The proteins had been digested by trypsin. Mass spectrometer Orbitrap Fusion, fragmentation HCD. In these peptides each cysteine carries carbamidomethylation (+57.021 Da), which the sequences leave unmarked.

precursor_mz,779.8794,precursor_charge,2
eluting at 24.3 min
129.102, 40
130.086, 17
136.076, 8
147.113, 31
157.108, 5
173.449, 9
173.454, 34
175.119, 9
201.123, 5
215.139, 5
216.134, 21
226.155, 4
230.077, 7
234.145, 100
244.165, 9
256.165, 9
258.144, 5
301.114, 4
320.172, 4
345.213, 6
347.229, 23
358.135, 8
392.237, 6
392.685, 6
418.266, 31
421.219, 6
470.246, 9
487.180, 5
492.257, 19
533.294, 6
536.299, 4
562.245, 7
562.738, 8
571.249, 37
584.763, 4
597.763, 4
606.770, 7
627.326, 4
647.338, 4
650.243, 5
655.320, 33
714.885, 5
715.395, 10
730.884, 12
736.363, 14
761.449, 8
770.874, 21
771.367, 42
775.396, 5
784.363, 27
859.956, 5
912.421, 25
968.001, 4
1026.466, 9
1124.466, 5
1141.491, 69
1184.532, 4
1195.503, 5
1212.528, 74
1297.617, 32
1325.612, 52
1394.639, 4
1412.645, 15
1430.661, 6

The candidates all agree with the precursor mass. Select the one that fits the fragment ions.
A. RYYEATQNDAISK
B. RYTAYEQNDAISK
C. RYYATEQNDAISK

B, namely RYTAYEQNDAISK.

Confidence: firm
Assignments: 129.10: y_1-H2O | 130.09: y_1-NH3 | 136.08: imm Y | 147.11: y_1 | 201.12: internal IS | 216.13: y_2-H2O | 230.08: internal ND | 234.15: y_2 | 301.11: internal NDA | 320.17: b_2 | 347.23: y_3 | 358.14: internal QND | 392.69: b_6^2+ | 418.27: y_4 | 421.22: b_3 | 487.18: internal EQND | 492.26: b_4 | 533.29: y_5 | 562.25: b_9-H2O^2+ | 562.74: b_9-NH3^2+ | 571.25: b_9^2+ | 597.76: b_10-H2O^2+ | 606.77: b_10^2+ | 627.33: a_5 | 647.34: y_6 | 655.32: b_5 | 770.87: precursor-H2O^2+ | 771.37: precursor-NH3^2+ | 775.40: y_7 | 784.36: b_6 | 912.42: b_7 | 1026.47: b_8 | 1124.47: b_9-NH3 | 1141.49: b_9 | 1184.53: a_10 | 1195.50: b_10-NH3 | 1212.53: b_10 | 1297.62: a_11 | 1325.61: b_11 | 1394.64: b_12-H2O | 1412.65: b_12